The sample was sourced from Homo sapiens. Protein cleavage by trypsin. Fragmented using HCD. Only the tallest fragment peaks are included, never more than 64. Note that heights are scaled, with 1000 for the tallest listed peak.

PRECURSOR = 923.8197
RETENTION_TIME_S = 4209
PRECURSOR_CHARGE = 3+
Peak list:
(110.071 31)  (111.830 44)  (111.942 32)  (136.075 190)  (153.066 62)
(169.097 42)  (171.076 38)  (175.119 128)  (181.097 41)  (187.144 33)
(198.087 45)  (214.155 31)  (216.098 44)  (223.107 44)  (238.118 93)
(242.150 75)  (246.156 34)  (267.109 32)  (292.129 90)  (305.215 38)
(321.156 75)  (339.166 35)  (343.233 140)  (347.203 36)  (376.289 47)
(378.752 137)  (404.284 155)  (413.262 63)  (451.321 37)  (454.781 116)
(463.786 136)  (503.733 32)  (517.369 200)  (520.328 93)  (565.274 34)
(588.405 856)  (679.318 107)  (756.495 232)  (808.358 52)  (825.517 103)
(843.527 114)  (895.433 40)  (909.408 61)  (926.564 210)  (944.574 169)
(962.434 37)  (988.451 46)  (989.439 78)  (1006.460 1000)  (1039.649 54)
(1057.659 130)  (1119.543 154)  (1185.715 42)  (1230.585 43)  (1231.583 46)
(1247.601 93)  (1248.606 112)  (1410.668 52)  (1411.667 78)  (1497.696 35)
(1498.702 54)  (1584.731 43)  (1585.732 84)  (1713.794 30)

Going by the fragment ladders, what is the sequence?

Given a precursor m/z of 923.8197 and a charge of 3+, the neutral mass equals 2768.437 Da.

y ladder from the C-terminus, baseline water + proton = 19.018:
y1 175.119: +156.101 = R
y2 246.156: +71.037 = A
y3 347.203: +101.047 = T
y5 565.274: +218.071 = tentatively A + M(+15.99), or M + S, order unknown
y6 679.318: +114.044 = N
y7 808.358: +129.040 = E
y8 909.408: +101.050 = T
y9 1006.460: +97.052 = P
y10 1119.543: +113.083 = L/I
y11 1247.601: +128.058 = Q
y12 1410.668: +163.067 = Y
y13 1497.696: +87.028 = S
y14 1584.731: +87.035 = S
Spacing between the final y ion and MH+: 1184.71 = a stretch of undetermined residues

The b series is read from the N-terminus and starts from a proton (1.007):
b1 404.284: +403.277 = V with the terminal +304.21
b2 517.369: +113.085 = L/I
b3 588.405: +71.036 = A
b5 756.495: +168.090 = tentatively A + P, order unknown
b6 843.527: +87.032 = S
b7 944.574: +101.047 = T
b8 1057.659: +113.085 = L/I
b9 1185.715: +128.056 = Q

What the steps support is (+304.21)-VLA[168.090 Da]STLQSSYQLPTEN[218.071 Da]TAR; they leave the rest open. Leu and Ile weigh the same, so both are written L.

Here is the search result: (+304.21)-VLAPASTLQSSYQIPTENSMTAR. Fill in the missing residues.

168.090 = PA (calculated 168.090)
218.071 = SM (calculated 218.073)
The peptide's calculated mass is 2768.434 Da.

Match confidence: 0.99
Annotated peaks:
immonium Y	136.075
internal AP	169.097
y1	175.119
internal QS-H2O	198.087
internal LQ-CO	214.155
internal QS	216.098
internal LQ	242.150
y2	246.156
internal YQ	292.129
tag ion	305.215
y3	347.203
a1	376.289
b1	404.284
y9 2+	503.733
b2	517.369
y5	565.274
b3	588.405
y6	679.318
b5	756.495
y7	808.358
b6-H2O	825.517
b6	843.527
y8	909.408
b7-H2O	926.564
b7	944.574
y9-H2O	988.451
y9-NH3	989.439
y9	1006.460
b8-H2O	1039.649
b8	1057.659
y10	1119.543
b9	1185.715
y11-NH3	1230.585
y11-NH3 13C	1231.583
y11	1247.601
y11 13C	1248.606
y12	1410.668
y12 13C	1411.667
y13	1497.696
y13 13C	1498.702
y14	1584.731